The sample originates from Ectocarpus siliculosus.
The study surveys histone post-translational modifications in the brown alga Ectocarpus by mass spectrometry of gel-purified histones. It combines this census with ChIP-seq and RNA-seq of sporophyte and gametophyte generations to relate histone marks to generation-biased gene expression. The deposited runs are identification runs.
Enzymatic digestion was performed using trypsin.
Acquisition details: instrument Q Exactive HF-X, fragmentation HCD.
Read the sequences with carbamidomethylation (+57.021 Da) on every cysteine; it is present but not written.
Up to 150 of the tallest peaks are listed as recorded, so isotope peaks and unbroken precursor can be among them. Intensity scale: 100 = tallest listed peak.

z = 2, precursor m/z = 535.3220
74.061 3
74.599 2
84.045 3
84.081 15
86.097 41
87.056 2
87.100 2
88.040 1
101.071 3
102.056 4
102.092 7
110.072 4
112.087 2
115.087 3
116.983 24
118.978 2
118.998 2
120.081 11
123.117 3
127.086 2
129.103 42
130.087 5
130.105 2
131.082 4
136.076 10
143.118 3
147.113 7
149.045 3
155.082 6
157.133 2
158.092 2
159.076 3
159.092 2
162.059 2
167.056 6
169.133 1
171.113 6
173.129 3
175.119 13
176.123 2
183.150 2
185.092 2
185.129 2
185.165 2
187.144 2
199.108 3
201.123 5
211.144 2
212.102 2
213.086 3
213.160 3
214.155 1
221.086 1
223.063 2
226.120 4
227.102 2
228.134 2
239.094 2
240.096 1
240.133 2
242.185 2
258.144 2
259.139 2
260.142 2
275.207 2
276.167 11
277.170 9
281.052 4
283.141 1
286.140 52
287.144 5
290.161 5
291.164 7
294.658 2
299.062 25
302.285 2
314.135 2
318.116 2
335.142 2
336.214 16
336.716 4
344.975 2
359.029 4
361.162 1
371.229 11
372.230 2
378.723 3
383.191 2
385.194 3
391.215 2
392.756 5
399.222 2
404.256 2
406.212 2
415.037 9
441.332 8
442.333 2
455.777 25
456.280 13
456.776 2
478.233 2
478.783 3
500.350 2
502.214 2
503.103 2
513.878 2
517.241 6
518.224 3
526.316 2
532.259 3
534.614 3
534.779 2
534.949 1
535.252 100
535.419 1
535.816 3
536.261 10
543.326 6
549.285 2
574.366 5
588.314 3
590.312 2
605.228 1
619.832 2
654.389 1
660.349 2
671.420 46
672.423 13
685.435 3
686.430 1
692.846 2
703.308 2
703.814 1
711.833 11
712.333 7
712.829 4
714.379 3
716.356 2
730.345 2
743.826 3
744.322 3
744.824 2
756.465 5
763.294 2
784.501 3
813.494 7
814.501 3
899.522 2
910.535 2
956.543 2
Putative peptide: LGDLPGLTRK [very high, 99%]
Elemental formula: C47H84N14O14 | Error: +0.3 ppm | Bond coverage: 7 of 9 | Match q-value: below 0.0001 | Protein match: Small ribosomal subunit protein uS4c (rps4, D1J700) | Protein positions: 15-24
Identified fragments: y1 147.11 | y3 404.26 | y5 574.37 | y6 671.42 | y6^2 336.21 | y7 784.50 | y7^2 392.76 | y8 899.52 | y9 956.54 | y9^2 478.78 | b2 171.11 | b3 286.14 | b4 399.22 | y1-H2O 129.10 | y1-NH3 130.09 | y6-NH3 654.39 | a2 143.12 | a3 258.14 | a4 371.23 | p-H2O^2 526.32 | internal-GDLP 383.19 | imm. T 74.06 | imm. K-NH3 84.08 | imm. L/I 86.10 | imm. D 88.04 | imm. R-NH3 112.09 | imm. L/I iso1 87.10 | y1-H2O iso1 130.11 | b3 iso1 287.14 | y6^2 iso1 336.72 | a4 iso1 372.23 | y6 iso1 672.42